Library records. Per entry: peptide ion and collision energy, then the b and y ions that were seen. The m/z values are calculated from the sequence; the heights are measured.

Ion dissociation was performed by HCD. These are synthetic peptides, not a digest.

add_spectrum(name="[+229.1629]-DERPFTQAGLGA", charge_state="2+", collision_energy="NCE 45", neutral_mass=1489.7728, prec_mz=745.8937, ms2=[(147.076,347,"y2"),(260.160,51,"y3"),(317.182,10,"y4"),(345.197,999,"b1"),(474.240,489,"b2"),(488.258,71,"b6^2+"),(516.278,102,"y6"),(552.288,224,"b7^2+"),(573.799,235,"y11^2+"),(587.806,92,"b8^2+"),(616.317,153,"b9^2+"),(617.325,41,"y7"),(630.341,82,"b3"),(727.394,10,"b4"),(861.446,20,"y9"),(975.510,41,"b6"),(1017.548,31,"y10"),(1103.568,31,"b7"),(1146.590,133,"y11"),(1174.605,10,"b8"),(1231.627,20,"b9")])

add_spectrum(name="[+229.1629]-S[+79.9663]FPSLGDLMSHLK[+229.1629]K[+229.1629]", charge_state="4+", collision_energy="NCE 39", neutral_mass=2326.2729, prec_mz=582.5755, ms2=[(328.564,130,"y4^3+"),(357.574,130,"y5^3+"),(367.270,230,"y2^2+"),(376.276,140,"y1"),(397.169,90,"b1"),(401.255,80,"y6^3+"),(423.812,390,"y3^2+"),(438.949,130,"y7^3+"),(477.292,30,"y8^3+"),(492.342,440,"y4^2+"),(496.299,80,"y9^3+"),(533.993,30,"y10^3+"),(535.858,999,"y5^2+"),(544.237,120,"b2"),(563.004,40,"y11^3+"),(595.355,40,"y12^3+"),(601.378,729,"y6^2+"),(657.920,230,"y7^2+"),(715.434,150,"y8^2+"),(728.322,170,"b4"),(733.534,40,"y2"),(743.944,470,"y9^2+"),(800.486,80,"y10^2+"),(844.003,60,"y11^2+"),(846.618,20,"y3"),(1013.454,170,"b7"),(1126.538,20,"b8")])

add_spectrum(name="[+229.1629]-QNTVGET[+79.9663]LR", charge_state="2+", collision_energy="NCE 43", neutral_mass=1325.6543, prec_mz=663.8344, ms2=[(175.119,999,"y1"),(288.203,539,"y2"),(358.229,420,"b1"),(472.272,310,"b2"),(573.319,579,"b3"),(672.388,330,"b4"),(729.409,260,"b5"),(858.452,170,"b6")])

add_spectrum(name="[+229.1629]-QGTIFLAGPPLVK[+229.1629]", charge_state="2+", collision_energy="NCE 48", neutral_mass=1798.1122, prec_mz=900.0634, ms2=[(358.229,509,"b1"),(376.276,609,"y1"),(415.250,420,"b2"),(475.344,310,"y2"),(516.298,999,"b3"),(588.428,60,"y3"),(629.382,609,"b4"),(685.481,190,"y4"),(776.450,490,"b5"),(782.534,160,"y5"),(839.555,70,"y6"),(889.534,160,"b6"),(910.592,30,"y7"),(960.572,60,"b7"),(1017.593,80,"b8")])

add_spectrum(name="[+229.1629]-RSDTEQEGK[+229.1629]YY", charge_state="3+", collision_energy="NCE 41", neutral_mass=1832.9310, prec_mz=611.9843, ms2=[(182.081,80,"y1"),(193.639,60,"b1^2+"),(237.155,30,"b2^2+"),(294.669,999,"b3^2+"),(345.145,70,"y2"),(345.193,70,"b4^2+"),(386.271,70,"b1"),(409.714,270,"b5^2+"),(473.303,20,"b2"),(473.743,190,"b6^2+"),(538.265,110,"b7^2+"),(566.775,100,"b8^2+"),(588.330,240,"b3"),(689.378,60,"b4"),(702.402,90,"y3"),(745.404,40,"b9^2+"),(759.424,360,"y4"),(818.421,210,"b5"),(888.466,190,"y5"),(946.479,60,"b6"),(1016.525,50,"y6"),(1075.522,50,"b7"),(1132.543,140,"b8"),(1145.568,20,"y7"),(1246.615,40,"y8")])

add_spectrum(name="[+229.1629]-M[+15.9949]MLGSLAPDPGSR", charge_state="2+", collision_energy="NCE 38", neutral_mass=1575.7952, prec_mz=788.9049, ms2=[(175.119,50,"y1"),(377.206,20,"b1"),(416.225,999,"y4"),(508.246,20,"b2"),(621.330,10,"b3"),(765.384,10,"b5"),(949.505,10,"b7")])

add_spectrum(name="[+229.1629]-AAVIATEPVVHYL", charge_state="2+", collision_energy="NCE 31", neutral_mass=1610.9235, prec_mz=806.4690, ms2=[(295.165,110,"y2"),(301.207,80,"b1"),(372.244,130,"b2"),(432.224,819,"y3"),(471.313,290,"b3"),(531.293,130,"y4"),(584.397,310,"b4"),(655.434,300,"b5"),(659.390,999,"b11^2+"),(727.414,210,"y6"),(740.922,310,"b12^2+"),(756.482,230,"b6"),(885.524,929,"b7"),(957.504,10,"y8"),(982.577,70,"b8"),(1028.541,20,"y9"),(1081.646,330,"b9"),(1141.625,20,"y10"),(1180.714,490,"b10"),(1240.694,10,"y11"),(1311.731,10,"y12")])

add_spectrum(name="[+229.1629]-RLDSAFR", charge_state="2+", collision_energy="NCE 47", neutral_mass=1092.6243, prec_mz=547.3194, ms2=[(175.119,999,"y1"),(298.145,30,"y5^2+"),(322.187,60,"y2"),(351.211,110,"b4^2+"),(386.271,190,"b1"),(386.729,40,"b5^2+"),(393.224,40,"y3"),(460.264,30,"b6^2+"),(480.257,559,"y4"),(499.355,40,"b2"),(595.283,60,"y5"),(614.382,200,"b3"),(701.414,80,"b4"),(708.367,100,"y6"),(772.451,50,"b5")])

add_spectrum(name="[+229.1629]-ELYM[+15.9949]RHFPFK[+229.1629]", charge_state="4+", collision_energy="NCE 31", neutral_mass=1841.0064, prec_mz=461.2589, ms2=[(310.702,829,"y3^2+"),(359.190,80,"b6^3+"),(376.276,849,"y1"),(384.236,70,"y4^2+"),(408.213,70,"b7^3+"),(440.564,30,"b8^3+"),(469.752,270,"b5^2+"),(472.297,110,"b2"),(489.587,10,"b9^3+"),(495.274,10,"y9^3+"),(523.344,899,"y2"),(530.816,10,"y6^2+"),(538.281,999,"b6^2+"),(604.334,40,"y7^2+"),(611.816,669,"b7^2+"),(620.397,719,"y3"),(635.360,40,"b3"),(767.465,20,"y4"),(782.396,10,"b4"),(938.497,40,"b5"),(1075.556,10,"b6")])

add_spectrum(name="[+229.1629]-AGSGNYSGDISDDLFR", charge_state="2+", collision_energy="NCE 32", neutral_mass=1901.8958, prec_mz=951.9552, ms2=[(175.119,729,"y1"),(301.207,330,"b1"),(322.187,90,"y2"),(358.229,140,"b2"),(435.271,999,"y3"),(445.261,180,"b3"),(502.282,90,"b4"),(550.298,829,"y4"),(616.325,250,"b5"),(665.325,50,"y5"),(752.357,110,"y6"),(779.389,230,"b6"),(865.441,829,"y7"),(866.421,350,"b7"),(923.442,90,"b8"),(980.468,30,"y8"),(1037.490,130,"y9"),(1038.469,879,"b9"),(1124.522,150,"y10"),(1151.553,130,"b10"),(1238.585,50,"b11"),(1287.585,80,"y11"),(1353.612,290,"b12"),(1401.628,40,"y12"),(1458.650,70,"y13"),(1468.639,370,"b13"),(1545.682,50,"y14"),(1581.723,60,"b14"),(1602.703,140,"y15"),(1728.791,90,"b15")])